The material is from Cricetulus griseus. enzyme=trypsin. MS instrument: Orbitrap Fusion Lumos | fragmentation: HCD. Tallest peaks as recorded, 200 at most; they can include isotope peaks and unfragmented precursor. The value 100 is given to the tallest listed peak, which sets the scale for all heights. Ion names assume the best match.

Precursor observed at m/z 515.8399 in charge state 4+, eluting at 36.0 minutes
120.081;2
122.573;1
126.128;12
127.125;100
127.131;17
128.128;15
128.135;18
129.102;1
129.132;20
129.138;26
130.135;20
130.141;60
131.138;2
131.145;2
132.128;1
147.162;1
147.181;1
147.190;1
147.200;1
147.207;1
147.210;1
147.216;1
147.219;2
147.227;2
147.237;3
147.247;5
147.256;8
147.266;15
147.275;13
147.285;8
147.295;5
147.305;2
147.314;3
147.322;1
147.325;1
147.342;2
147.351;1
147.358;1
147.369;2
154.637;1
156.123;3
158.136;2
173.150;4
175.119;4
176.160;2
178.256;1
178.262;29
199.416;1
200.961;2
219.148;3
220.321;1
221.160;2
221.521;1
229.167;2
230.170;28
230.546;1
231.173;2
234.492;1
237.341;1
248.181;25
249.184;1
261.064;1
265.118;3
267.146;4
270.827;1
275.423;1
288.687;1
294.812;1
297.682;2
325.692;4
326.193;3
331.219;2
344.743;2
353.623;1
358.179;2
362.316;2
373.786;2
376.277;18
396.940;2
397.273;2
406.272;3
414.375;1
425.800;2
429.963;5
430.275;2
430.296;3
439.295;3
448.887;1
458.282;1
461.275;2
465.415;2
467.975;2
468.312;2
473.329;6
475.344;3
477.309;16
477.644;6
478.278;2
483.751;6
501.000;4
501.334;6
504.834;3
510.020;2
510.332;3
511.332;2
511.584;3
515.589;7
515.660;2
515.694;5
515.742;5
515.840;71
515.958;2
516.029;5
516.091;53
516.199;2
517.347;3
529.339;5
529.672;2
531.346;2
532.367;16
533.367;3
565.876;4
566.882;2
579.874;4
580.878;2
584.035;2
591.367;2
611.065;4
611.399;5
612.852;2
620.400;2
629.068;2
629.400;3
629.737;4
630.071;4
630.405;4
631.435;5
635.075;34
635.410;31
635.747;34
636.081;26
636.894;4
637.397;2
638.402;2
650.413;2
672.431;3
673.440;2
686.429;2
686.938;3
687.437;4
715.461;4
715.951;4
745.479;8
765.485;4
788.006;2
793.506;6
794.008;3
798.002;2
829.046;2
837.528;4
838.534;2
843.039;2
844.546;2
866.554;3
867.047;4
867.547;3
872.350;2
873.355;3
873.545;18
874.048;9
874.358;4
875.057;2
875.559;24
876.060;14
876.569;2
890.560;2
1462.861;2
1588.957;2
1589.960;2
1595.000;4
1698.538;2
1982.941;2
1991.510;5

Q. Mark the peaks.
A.
m/z 376.277: y1
m/z 475.344: y2
m/z 532.367: y3
m/z 631.435: y4
m/z 745.479: y5
m/z 844.546: y6
m/z 686.938: y9^2
m/z 331.219: b1
m/z 344.743: b2^2
m/z 430.275: b4^2
m/z 406.272: b5^3
m/z 439.295: b6^3
m/z 715.461: b7^2
m/z 477.309: b7^3
m/z 510.332: b8^3
m/z 793.506: b9^2
m/z 529.339: b9^3
m/z 843.039: b10^2
m/z 511.584: precursor-NH3^4
m/z 515.840: precursor^4
m/z 230.170: cleaved tag
m/z 126.128: tag reporter
m/z 127.125: tag reporter
m/z 127.131: tag reporter
m/z 128.128: tag reporter
m/z 128.135: tag reporter
m/z 129.132: tag reporter
m/z 129.138: tag reporter
m/z 130.135: tag reporter
m/z 130.141: tag reporter
m/z 131.138: tag reporter
m/z 131.145: tag reporter
m/z 231.173: cleaved tag 13C
m/z 477.644: b7^3 13C
m/z 516.091: precursor^4 13C
m/z 529.672: b9^3 13C
m/z 533.367: y3 13C
m/z 687.437: y9^2 13C
m/z 794.008: b9^2 13C

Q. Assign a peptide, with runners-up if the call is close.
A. (+229.16)-TK(+229.16)GNK(+229.16)VNVGVK(+229.16)
Confidence in the match: 0.99
Alternatives: none in contention

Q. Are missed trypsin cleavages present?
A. Cleavage was missed after K2 and K5, for a total of 2.